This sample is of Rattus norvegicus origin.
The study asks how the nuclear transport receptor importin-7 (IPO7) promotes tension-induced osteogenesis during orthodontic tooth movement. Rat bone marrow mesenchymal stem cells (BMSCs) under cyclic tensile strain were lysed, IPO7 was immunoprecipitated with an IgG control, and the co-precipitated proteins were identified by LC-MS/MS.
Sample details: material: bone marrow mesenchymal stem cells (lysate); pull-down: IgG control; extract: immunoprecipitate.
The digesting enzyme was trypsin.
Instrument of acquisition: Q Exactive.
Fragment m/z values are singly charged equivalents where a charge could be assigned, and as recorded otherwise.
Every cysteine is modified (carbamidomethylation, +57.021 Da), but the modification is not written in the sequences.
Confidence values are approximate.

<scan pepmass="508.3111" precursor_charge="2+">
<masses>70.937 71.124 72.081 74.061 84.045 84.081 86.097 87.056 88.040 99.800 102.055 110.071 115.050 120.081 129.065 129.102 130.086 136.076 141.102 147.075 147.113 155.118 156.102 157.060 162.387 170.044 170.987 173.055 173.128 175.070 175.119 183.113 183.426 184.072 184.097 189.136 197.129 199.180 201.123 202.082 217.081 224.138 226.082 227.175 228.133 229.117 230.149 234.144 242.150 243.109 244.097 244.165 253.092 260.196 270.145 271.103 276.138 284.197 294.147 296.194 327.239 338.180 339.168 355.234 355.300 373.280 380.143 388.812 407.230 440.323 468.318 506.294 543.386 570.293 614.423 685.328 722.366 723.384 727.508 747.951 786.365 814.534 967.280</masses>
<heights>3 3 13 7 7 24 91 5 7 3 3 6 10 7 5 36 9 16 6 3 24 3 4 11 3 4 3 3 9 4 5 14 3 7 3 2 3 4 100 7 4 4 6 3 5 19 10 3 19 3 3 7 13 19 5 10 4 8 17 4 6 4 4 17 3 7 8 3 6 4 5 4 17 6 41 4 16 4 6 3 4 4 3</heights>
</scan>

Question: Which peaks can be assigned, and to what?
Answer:
m/z 147.113: y1 +K
m/z 260.196: y2 +L
m/z 373.280: y3 +L
m/z 543.386: y5 +GL
m/z 614.423: y6 +A
m/z 727.508: y7 +I
m/z 814.534: y8 +S
m/z 115.050: b2 +GG
m/z 202.082: b3 +S
m/z 129.102: y1-H2O
m/z 130.086: y1-NH3
m/z 184.072: b3-H2O
m/z 271.103: b4-H2O
m/z 87.056: a2
m/z 242.150: IAG internal
m/z 284.197: GLL internal
m/z 355.234: IAGL internal
m/z 84.081: imm(K-NH3)
m/z 86.097: imm(L/I)

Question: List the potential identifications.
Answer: GGSSIAGLLLK, probability 99%